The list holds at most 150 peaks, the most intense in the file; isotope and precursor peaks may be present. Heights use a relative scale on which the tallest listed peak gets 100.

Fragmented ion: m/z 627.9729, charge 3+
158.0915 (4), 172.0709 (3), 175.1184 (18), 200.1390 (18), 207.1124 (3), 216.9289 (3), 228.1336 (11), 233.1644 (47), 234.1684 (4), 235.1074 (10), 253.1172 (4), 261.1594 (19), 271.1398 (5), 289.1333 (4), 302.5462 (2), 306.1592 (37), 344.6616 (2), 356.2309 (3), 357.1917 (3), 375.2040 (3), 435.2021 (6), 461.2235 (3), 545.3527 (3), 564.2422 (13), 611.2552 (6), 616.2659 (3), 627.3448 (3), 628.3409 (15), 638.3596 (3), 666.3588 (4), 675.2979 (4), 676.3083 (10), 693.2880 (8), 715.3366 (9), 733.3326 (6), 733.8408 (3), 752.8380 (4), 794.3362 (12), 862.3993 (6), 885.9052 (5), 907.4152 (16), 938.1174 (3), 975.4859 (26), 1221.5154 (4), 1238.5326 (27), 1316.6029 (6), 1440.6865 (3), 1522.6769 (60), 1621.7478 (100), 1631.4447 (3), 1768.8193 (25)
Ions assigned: y1-NH3 (158.0915); internal-GN (172.0709); y1 (175.1184); internal-NL-CO (200.1390); internal-NL (228.1336); a2 (233.1644); a2 iso1 (234.1684); b2 (261.1594); internal-VGN (271.1398); y2-NH3 (289.1333); y2 (306.1592); y3 (435.2021); y4 (564.2422); y10-NH3++ (611.2552); internal-PPD[+21.9819]ITE (675.2979); y11++ (676.3083); y5 (693.2880); y12++ (733.3326); y12++ iso1 (733.8408); y13-H2O++ (752.8380); y6 (794.3362); y7 (907.4152); b9 (975.4859); y10-NH3 (1221.5154); y10 (1238.5326); y13 (1522.6769); y14 (1621.7478); y15 (1768.8193)
Candidate: LFVGNLPPDITEEEMR + a sodium ion in place of a proton (+21.982 Da) (site open)
Probability: 90%
Protein's organism: Rattus norvegicus

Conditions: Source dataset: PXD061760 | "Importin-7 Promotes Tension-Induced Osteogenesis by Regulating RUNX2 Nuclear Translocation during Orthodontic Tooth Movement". Derived from Rattus norvegicus. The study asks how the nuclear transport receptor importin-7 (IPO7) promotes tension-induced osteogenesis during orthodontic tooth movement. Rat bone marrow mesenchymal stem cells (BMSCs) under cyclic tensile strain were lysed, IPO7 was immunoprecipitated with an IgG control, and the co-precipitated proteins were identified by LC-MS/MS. Sample details: material: bone marrow mesenchymal stem cells (lysate); pull-down: anti-IPO7 antibody; extract: immunoprecipitate. The proteins underwent trypsin digestion. The peptides were measured on Q Exactive. Where isotope peaks gave a fragment's charge, it was converted to its singly charged m/z.